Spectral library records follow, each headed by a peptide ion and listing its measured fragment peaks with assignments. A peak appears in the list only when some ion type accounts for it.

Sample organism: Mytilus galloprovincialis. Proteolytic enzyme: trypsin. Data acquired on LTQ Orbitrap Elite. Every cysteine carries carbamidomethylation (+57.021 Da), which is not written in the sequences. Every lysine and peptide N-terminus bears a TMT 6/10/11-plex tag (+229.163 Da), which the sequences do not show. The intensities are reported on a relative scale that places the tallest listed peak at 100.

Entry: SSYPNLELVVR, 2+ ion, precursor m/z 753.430
136.075	15	Imm-Y
175.119	64	y1
230.170	88	intact tag
257.162	11	y2-NH3
317.203	15	b1
325.188	14	internal PNL
376.240	16	a2
404.235	38	b2
454.230	30	internal PNLE
486.338	28	y4
539.302	32	a3
549.285	8	b3-H2O
567.296	75	b3
615.385	8	y5
778.393	96	b5
842.505	14	y7
891.479	26	b6
939.563	96	y8
992.525	17	a7
1020.520	100	b7
1102.624	21	y9
1133.598	13	b8
1189.655	42	y10
1232.677	8	b9
1505.860	42	precursor
How sure: very strong, 99%

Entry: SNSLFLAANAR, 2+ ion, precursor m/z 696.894
120.081	20	Imm-F
175.119	25	y1
230.170	100	intact tag
317.202	8	b1
490.283	15	a3
518.278	16	b3
615.361	9	y6
631.362	43	b4
762.433	10	y7
778.430	57	b5
875.508	16	y8
891.521	28	b6
962.550	23	b7
1076.583	17	y10
How sure: very strong, 99%

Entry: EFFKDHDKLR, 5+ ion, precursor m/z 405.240
110.071	56	Imm-H
120.081	100	Imm-F
158.092	2	y1-NH3
175.118	18	y1
225.098	4	internal DH-CO
230.170	87	intact tag
253.093	4	internal DH
288.202	4	y2
331.217	15	a1
359.212	56	b1
449.277	6	y5++
473.291	18	internal KD
478.285	20	a2
506.280	61	b2
563.319	4	b5++
620.359	4	internal FKD
653.346	5	b3
How sure: very strong, 99%